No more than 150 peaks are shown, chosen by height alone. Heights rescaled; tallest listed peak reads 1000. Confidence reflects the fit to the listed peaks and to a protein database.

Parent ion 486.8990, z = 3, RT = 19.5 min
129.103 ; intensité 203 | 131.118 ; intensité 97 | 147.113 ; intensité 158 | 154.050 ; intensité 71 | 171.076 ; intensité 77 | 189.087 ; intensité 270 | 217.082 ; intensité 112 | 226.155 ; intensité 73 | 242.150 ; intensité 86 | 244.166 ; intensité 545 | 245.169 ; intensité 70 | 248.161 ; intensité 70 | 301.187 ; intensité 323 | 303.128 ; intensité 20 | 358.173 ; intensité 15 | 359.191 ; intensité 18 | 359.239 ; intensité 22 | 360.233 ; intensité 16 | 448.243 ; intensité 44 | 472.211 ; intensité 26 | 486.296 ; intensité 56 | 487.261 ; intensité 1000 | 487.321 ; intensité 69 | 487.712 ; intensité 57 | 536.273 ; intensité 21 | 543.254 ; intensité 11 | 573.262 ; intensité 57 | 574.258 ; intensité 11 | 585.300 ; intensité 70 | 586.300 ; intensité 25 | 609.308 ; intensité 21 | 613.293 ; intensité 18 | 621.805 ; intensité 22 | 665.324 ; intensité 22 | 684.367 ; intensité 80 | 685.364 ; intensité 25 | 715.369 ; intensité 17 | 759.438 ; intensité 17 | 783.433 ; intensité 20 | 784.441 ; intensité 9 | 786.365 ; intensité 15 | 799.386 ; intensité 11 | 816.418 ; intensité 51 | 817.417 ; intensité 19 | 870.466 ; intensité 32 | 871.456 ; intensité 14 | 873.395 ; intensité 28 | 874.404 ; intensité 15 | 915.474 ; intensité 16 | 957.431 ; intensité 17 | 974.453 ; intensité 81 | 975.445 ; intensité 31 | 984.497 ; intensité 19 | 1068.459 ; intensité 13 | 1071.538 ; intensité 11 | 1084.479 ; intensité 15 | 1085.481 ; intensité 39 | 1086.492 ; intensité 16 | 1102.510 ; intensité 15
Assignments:
- y1 +K, 147.113
- y2 +T, 248.161
- y4 +AE, 448.243
- y5 +H, 585.300
- y6 +V, 684.367
- y7 +V, 783.433
- y8 +S, 870.466
- y9 +N, 984.497
- y10 +S, 1071.538
- y10++, 536.273
- y12++ +GN, 621.805
- b2 +SE, 217.082
- y1-H2O, 129.103
- y3-H2O, 359.191
- y12-NH3++, 613.293
- a2, 189.087
- y5 M+1, 586.300
- y6 M+1, 685.364
- y7 M+1, 784.441
Putative peptide: SEGNSNSVVHAETK
Estimated confidence: 99%
Modified residues: none
Intensity explained: 28%
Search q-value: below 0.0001

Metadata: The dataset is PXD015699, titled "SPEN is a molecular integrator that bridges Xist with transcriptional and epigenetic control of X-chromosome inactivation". The specimen is from Mus musculus. Experimental condition: material: nuclear extract; extract: GFP-trap immunoprecipitate. The proteins were cleaved with trypsin. The measurements used Q Exactive HF-X as the mass spectrometer and HCD for fragmentation.